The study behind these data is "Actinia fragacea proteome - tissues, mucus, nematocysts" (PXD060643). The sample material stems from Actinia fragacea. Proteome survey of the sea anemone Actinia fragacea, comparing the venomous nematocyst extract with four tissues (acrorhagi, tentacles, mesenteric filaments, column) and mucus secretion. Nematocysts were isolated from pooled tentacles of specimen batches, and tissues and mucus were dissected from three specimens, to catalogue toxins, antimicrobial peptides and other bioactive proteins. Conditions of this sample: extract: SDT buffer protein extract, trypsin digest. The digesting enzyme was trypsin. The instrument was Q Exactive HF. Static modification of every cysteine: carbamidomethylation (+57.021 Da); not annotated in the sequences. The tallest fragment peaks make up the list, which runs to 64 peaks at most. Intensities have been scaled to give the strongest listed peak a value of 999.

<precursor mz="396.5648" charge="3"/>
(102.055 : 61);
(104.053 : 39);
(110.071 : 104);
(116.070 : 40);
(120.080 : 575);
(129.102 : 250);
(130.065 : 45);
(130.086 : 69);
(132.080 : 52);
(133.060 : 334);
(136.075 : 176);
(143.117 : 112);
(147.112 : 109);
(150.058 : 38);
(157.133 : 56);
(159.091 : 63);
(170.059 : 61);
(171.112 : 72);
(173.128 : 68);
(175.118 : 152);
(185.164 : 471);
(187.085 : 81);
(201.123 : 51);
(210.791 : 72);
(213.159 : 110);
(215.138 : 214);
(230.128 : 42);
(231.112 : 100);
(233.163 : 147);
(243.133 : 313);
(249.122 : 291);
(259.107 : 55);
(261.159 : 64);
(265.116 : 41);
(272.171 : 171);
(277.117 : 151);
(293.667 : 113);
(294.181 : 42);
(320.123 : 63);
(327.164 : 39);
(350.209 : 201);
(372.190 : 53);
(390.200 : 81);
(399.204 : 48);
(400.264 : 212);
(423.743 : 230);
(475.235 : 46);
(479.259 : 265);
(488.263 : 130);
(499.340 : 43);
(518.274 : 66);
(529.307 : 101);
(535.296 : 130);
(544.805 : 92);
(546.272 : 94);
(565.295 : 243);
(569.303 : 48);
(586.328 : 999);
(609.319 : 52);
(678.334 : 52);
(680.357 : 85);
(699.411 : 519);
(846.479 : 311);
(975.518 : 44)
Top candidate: VLEFLGEKPR (prob. 99%)
PTMs: none
Molecular formula: C55H90N14O15
Mass error: +1.3 ppm
Backbone bonds with an ion: 9 of 9
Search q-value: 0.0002
Protein: Death-associated protein kinase 3-like (LOC116288077, A0A6P8H5A6)
Neutral mass: 1186.673 Da
Cleavage: one end was not made by the enzyme
Residues whose order the peaks leave open: none
Matched peaks:
imm(E)	102.055
imm(F)	120.080
internal-LG-CO	143.117
internal-LG	171.112
y(1)	175.118
a(2)	185.164
b(2)	213.159
internal-LE-CO	215.138
internal-FL-CO	233.163
internal-LE	243.133
internal-EF-CO	249.122
internal-EF-H2O	259.107
internal-FL	261.159
y(2)	272.171
internal-EF	277.117
y(5)++	293.667
y(6)++	350.209
internal-LEF-H2O	372.190
internal-LEF	390.200
y(3)	400.264
y(7)++	423.743
y(8)-H2O++	479.259
y(8)++	488.263
y(4)	529.307
y(9)++	544.805
y(5)-NH3	569.303
y(5)	586.328
y(6)	699.411
y(7)	846.479
y(8)	975.518